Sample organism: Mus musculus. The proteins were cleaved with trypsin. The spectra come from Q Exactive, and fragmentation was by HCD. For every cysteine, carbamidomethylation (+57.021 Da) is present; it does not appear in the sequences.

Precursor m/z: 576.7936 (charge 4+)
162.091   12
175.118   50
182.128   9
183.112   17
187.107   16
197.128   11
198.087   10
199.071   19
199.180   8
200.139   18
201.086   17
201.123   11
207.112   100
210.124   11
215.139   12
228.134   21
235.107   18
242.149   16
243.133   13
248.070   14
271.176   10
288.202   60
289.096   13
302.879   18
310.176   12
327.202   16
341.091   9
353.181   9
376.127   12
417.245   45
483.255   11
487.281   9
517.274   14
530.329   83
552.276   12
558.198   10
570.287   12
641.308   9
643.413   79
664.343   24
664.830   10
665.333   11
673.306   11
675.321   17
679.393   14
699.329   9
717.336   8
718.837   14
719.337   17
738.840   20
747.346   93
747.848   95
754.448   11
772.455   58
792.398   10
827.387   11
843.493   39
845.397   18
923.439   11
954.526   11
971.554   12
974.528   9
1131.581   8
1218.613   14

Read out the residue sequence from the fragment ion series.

Precursor (4+) at m/z 576.7936: neutral mass 2303.145 Da.

y ions in order from the C-terminus, measured from water plus a proton (19.018):
y1 175.118: +156.100 = R
y2 288.202: +113.084 = L/I
y3 417.245: +129.043 = E
y4 530.329: +113.084 = L/I
y5 643.413: +113.084 = L/I
y6 772.455: +129.042 = E
y7 843.493: +71.038 = A
y8 971.554: +128.061 = Q
y9 1131.581: +160.027 = C(+57.02)
y10 1218.613: +87.032 = S
What is left from the last y ion to MH+: 1085.54 = a stretch that the mass alone does not identify

b ions in order from the N-terminus, measured from a proton (1.007):
b2 228.134: +227.127 = a gap that may be A + R, or L/I + N, or Q + V (this step gives no order)
b3 327.202: +99.068 = V
b ion 717.336: +390.134 = a stretch that the mass alone does not identify
b ion 845.397: +128.061 = Q

From b 845.397, y 1218.613 and the neutral mass: 241.15 = a gap that may be L/I + Q (this step gives no order)

That gives [227.127 Da]V[390.134 Da]Q[241.15 Da]SCQAELLELR; these steps do not settle the rest. L stands for leucine or isoleucine, which have the same mass.

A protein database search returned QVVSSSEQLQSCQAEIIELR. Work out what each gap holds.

227.127: QV, 227.127 by calculation
390.134: SSSE, 390.139 by calculation
241.15: LQ, 241.143 by calculation
The peptide's calculated mass is 2303.143 Da.

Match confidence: firm
Fragment assignments: y1 = 175.12; internal VS = 187.11; a2 = 200.14; internal AE = 201.09; b2-H2O = 210.12; internal EI-CO = 215.14; b2 = 228.13; internal QL = 242.15; internal EI = 243.13; internal SC = 248.07; y2-NH3 = 271.18; y2 = 288.20; internal CQ = 289.10; b3-NH3 = 310.18; b3 = 327.20; internal QSC = 376.13; y3 = 417.25; b5-H2O = 483.26; y4 = 530.33; b6-H2O = 570.29; y5 = 643.41; y11-H2O^2 = 664.83; y11-H2O^2 M+1 = 665.33; b7-H2O = 699.33; b7 = 717.34; y6-H2O = 754.45; y6 = 772.46; b8-H2O = 827.39; y7 = 843.49; b8 = 845.40; y8-NH3 = 954.53; y8 = 971.55; y9 = 1131.58; y10 = 1218.61